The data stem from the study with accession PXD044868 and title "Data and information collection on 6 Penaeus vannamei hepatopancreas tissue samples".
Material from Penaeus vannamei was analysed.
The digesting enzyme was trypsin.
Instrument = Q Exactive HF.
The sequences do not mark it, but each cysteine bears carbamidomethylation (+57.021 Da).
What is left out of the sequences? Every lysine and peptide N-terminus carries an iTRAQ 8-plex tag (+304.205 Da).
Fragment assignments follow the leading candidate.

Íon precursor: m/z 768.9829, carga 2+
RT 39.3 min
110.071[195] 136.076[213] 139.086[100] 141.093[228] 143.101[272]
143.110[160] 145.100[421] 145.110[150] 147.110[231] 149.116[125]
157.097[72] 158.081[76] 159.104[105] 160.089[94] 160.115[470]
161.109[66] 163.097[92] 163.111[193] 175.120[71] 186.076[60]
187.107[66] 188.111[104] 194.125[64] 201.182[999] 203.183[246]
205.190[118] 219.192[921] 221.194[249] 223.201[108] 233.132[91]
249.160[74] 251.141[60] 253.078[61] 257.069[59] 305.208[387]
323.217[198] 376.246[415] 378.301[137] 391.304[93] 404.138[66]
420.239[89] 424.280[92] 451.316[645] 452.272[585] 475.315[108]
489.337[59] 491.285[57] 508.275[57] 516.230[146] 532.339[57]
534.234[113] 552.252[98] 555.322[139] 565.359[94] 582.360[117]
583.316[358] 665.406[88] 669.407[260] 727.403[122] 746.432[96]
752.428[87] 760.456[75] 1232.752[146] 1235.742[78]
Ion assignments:
m/z 451.316: y1
m/z 376.246: b1
m/z 475.315: b2
m/z 532.339: b3
m/z 746.432: b5
m/z 305.208: tag ion
Best hit: AVGVDLNLK - highly likely, 90%
Modifications: only the fixed ones
Formula: C55[13C]14H121N17[15N]2O19
Monoisotopic mass: 1535.9497 Da
Share of listed intensity explained: 15%
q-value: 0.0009